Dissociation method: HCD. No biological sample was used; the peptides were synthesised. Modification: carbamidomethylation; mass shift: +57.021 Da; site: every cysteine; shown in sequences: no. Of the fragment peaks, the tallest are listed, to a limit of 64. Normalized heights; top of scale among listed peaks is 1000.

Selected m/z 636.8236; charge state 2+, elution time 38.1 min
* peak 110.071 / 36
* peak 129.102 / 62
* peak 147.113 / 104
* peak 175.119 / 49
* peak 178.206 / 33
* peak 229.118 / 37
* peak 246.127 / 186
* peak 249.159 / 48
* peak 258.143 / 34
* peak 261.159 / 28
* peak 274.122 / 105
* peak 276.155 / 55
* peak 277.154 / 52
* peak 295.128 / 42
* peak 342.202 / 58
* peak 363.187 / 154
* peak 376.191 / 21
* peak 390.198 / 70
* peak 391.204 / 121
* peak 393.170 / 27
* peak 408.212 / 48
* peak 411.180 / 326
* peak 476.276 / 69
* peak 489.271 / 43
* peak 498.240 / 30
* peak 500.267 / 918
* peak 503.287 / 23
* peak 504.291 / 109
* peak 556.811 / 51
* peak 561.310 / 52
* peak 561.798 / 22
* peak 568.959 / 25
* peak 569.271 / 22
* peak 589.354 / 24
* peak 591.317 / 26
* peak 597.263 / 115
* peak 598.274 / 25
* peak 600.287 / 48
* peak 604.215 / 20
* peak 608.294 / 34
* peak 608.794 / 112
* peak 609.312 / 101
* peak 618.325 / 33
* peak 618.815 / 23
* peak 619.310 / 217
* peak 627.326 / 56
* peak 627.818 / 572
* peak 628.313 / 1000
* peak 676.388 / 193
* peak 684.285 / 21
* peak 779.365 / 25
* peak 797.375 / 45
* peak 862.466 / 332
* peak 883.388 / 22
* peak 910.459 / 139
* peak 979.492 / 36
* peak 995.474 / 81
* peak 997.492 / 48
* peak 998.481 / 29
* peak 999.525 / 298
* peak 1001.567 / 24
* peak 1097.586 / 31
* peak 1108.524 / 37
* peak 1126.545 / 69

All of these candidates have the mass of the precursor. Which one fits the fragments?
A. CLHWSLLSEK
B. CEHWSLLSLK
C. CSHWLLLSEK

Result: A, CLHWSLLSEK.

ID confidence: 0.99
Fragment annotation: 110.071 [imm. H], 129.102 [y1-H2O+], 147.113 [y1+], 246.127 [a2+], 258.143 [y2-H2O+], 274.122 [b2+], 276.155 [y2+], 363.187 [y3+], 393.170 [b3-H2O+], 411.180 [b3+], 476.276 [y4+], 500.267 [y8++], 556.811 [y9++], 589.354 [y5+], 597.263 [b4+], 627.818 [precursor-H2O++], 628.313 [precursor-NH3++], 676.388 [y6+], 684.285 [b5+], 779.365 [b6-H2O+], 797.375 [b6+], 862.466 [y7+], 910.459 [b7+], 997.492 [b8+], 999.525 [y8+], 1108.524 [b9-H2O+], 1126.545 [b9+]